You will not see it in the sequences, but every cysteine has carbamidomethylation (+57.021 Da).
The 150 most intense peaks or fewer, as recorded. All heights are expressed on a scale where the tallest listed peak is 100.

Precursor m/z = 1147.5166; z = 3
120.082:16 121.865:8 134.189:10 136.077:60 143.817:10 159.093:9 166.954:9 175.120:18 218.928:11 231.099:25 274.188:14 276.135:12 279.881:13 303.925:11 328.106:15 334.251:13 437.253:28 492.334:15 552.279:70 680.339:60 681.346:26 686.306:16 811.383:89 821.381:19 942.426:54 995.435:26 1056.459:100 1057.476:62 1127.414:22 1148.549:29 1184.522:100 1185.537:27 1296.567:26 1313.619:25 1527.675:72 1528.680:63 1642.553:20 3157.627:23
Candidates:
1) TEESSAVQYFQFYGYLSQQQNMMQDYVR: probable, 90%
Modified residues: none; Formula: C152H218N38O50S2; Theoretical neutral mass: 3439.5125 Da; Intensity explained: 71%; Source protein: Histone-arginine methyltransferase CARM1 (CARM1, Q86X55); Observed mass: 3439.528 Da; Residues whose order the peaks leave open: T1-E2, E3-Y9, F10-L16, S17-Q19
Peak assignments:
120.082	imm(F)
136.077	imm(Y)
175.120	y1
231.099	b2
274.188	y2
276.135	int FQ
437.253	y3
552.279	y4
680.339	y5
681.346	y5 iso1
686.306	b7-H2O
811.383	y6
942.426	y7
995.435	b9
1056.459	y8
1184.522	y9
1296.567	y20-NH3++
1527.675	y12
1528.680	y12 iso1

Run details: Sample: Homo sapiens. Peptides were produced with trypsin as the protease. Frag. method: HCD.